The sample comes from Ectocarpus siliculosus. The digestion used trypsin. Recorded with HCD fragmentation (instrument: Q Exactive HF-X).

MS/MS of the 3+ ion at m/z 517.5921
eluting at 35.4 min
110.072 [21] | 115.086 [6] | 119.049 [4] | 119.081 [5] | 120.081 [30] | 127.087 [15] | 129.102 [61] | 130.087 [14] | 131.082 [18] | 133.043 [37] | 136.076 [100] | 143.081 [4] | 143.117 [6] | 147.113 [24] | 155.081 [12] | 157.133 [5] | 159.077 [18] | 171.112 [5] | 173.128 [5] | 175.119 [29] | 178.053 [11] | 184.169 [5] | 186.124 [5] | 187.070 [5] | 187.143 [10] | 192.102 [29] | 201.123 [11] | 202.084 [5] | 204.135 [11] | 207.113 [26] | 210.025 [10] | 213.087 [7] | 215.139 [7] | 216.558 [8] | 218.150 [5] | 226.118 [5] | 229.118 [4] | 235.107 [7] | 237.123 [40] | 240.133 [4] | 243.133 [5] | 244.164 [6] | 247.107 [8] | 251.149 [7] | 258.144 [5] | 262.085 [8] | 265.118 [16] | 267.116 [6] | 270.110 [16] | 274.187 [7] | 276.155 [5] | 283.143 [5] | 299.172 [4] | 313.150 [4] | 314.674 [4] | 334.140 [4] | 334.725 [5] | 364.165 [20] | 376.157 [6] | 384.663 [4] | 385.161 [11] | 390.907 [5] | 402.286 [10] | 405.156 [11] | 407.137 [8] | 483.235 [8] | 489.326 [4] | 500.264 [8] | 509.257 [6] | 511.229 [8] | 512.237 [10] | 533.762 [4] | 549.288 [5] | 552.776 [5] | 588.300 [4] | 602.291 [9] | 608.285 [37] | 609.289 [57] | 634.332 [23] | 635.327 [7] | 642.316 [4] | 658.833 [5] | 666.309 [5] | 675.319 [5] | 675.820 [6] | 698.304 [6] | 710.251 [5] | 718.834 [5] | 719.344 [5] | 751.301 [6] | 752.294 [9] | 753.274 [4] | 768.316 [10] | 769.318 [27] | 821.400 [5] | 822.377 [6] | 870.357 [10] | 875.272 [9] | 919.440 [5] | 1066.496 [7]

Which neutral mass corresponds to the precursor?
With 1.00728 as the proton mass, (m/z − 1.00728) × 3 = 1549.754 Da.

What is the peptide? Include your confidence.
AYLHFSGEEDVRK
Assignment confidence: almost certain, 99%
Could also be: none found

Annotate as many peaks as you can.
147.11 -> y1, 402.29 -> y3, 919.44 -> y8, 1066.50 -> y9, 533.76 -> y9^2, 602.29 -> y10^2, 658.83 -> y11^2, 235.11 -> b2, 243.13 -> b4^2, 719.34 -> b6, 129.10 -> y1-H2O, 130.09 -> y1-NH3, 314.67 -> y5-H2O^2, 207.11 -> a2, 110.07 -> imm. H, 120.08 -> imm. F, 136.08 -> imm. Y
Another precursor seems to contribute: YTC[+57.0215]PFC[+57.0215]GK (2+), giving 204.14 -> y2, 265.12 -> b2, 364.17 -> y3, 511.23 -> y4, 608.29 -> y5, 768.32 -> y6